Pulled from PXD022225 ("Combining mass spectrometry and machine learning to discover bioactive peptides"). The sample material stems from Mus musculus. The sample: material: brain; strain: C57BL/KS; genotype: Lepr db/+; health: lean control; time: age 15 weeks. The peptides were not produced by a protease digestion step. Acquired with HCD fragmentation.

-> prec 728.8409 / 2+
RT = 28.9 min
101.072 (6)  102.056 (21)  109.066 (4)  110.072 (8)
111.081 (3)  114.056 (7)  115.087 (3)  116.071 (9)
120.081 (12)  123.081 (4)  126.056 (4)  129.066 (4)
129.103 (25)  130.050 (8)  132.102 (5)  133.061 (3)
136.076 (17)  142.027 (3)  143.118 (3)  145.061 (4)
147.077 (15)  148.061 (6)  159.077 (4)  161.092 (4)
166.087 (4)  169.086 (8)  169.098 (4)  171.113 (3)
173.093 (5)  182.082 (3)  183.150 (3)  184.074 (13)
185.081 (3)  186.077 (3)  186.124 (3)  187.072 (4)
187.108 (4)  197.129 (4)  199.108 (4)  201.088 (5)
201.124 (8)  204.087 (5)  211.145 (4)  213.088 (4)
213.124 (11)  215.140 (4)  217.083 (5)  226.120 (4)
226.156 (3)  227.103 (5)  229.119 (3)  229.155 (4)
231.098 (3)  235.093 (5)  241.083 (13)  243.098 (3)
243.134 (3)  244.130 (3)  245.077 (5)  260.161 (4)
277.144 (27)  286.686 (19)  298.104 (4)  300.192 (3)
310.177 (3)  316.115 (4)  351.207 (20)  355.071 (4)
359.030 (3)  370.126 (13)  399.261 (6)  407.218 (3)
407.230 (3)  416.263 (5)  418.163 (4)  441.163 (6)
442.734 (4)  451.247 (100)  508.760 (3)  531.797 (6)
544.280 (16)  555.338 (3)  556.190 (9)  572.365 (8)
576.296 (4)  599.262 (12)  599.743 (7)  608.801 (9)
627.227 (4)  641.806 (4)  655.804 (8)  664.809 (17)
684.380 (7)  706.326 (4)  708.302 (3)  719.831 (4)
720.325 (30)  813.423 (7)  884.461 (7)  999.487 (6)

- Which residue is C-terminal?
  Glutamine (Q)

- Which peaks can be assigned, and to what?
  451.247: y7++
720.325: precursor-NH3++
102.056: immonium E
664.809: y11-NH3++
544.280: y9++
147.077: y1+
370.126: b3+
241.083: b2+
599.262: b10++
608.801: y10++
556.190: b5+
655.804: b11++
572.365: y4+
130.050: y1-NH3+
684.380: y5-NH3+
813.423: y6-NH3+
884.461: y7-NH3+
999.487: y8-NH3+
441.163: b4+
101.072: immonium Q
201.088: internal EA
173.093: internal EA-CO
416.263: y3+
719.831: precursor-H2O++
159.077: internal AD-CO
187.072: internal AD
442.734: y7-NH3++
316.115: internal EAD
627.227: b6+
260.161: y2+
298.104: internal EAD-H2O
213.088: a2+
129.066: y1-H2O+
243.134: y2-NH3+
555.338: y4-NH3+
508.760: y8++
407.218: y6-NH3++

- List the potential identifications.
  [-17.0265]-QEEADAEERRLQ 0.99

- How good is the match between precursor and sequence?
  With a calculated m/z of 728.8368, the error comes to +5.7 ppm.

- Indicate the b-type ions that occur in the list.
  b2, b3, b4, b5, b6, b10 and b11.